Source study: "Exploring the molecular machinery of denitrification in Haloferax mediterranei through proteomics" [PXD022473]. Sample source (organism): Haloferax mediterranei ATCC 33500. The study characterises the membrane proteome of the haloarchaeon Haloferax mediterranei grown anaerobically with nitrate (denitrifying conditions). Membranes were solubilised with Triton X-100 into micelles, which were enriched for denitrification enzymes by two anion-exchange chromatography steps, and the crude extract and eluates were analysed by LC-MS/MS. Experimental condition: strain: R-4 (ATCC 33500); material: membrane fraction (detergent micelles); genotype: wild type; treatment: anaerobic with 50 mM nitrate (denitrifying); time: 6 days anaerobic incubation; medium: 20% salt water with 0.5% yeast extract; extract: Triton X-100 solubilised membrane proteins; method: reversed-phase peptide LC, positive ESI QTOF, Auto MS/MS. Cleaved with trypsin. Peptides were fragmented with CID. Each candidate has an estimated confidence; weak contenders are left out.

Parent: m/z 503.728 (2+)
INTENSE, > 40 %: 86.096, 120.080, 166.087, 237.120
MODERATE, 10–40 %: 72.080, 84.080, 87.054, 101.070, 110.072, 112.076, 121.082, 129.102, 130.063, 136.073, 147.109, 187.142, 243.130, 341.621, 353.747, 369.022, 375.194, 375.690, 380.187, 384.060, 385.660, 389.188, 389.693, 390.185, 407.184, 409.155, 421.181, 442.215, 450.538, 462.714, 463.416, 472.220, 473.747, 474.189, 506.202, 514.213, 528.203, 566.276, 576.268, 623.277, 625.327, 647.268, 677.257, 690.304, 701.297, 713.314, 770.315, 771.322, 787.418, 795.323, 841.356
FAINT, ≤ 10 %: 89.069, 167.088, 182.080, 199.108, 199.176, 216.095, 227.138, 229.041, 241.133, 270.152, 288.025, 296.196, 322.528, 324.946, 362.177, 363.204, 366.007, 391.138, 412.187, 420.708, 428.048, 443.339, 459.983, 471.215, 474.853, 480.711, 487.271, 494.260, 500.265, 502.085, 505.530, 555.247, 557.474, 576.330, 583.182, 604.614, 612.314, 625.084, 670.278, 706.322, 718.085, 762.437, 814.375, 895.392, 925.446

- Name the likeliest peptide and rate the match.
  LEHWGM[Oxidation]AF
ID confidence: confident, 98%

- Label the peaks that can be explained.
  {"166.087": "y1 +F", "237.120": "y2 +A", "243.130": "b2 +LE", "380.187": "b3 +H", "623.277": "b5 +WG", "770.315": "b6 +M[Oxidation]", "385.660": "b6^2", "841.356": "b7 +A", "421.181": "b7^2", "362.177": "b3-H2O", "706.322": "b6-CH4SO", "391.138": "int(WGM[Oxidation])", "86.096": "Imm-L/I", "110.072": "Imm-H", "120.080": "Imm-F", "121.082": "Imm-F M+1", "167.088": "y1 M+1"}

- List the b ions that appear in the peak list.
  b2, b3, b5, b6 and b7.

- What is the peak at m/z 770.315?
  The peak at m/z 770.315 comes from b6, that is, the first 6 residues (LEHWGM), charge 1+.

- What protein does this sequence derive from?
  succinate dehydrogenase (sdhA, I3R8D5), residues 93 to 100.